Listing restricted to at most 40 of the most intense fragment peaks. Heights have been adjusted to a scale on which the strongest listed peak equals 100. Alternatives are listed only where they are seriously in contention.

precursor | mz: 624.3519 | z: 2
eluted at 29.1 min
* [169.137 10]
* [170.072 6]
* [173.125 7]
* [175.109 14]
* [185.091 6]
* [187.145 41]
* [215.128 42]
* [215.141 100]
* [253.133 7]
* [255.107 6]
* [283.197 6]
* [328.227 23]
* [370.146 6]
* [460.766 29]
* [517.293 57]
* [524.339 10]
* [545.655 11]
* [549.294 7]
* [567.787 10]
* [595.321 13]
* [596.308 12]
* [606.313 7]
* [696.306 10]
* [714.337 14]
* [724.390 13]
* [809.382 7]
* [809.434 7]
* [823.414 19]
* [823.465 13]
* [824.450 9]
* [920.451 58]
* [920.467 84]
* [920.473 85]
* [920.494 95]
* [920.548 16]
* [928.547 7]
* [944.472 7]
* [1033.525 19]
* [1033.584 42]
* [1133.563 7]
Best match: TLLPVEGLSYR
Estimated confidence: 0.99
Modifications: none | Error: -2.3 ppm | Intensity explained: 48% | Backbone bonds with an ion: 6 of 10 | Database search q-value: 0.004 | Residues the ladder does not order: T1-L2, G7-L8, S9-R11
Annotated peaks: 595.321 = y5+, 724.390 = y6+, 823.414 = y7+, 920.494 = y8+, 460.766 = y8++, 1033.584 = y9+, 517.293 = y9++, 215.141 = b2+, 328.227 = b3+, 524.339 = b5+, 823.465 = b8+, 187.145 = a2+

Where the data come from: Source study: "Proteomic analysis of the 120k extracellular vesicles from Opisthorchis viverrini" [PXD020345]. The specimen is from Opisthorchis viverrini. Conditions of this sample: material: 120k extracellular vesicles from adult worm excretory/secretory products; medium: RPMI 1640 with 1% glucose; extract: intravesicular cargo proteins (sonication release); fraction: gel slice 1. Peptides were produced with trypsin as the protease. The mass spectrometer used for acquisition was TripleTOF 6600.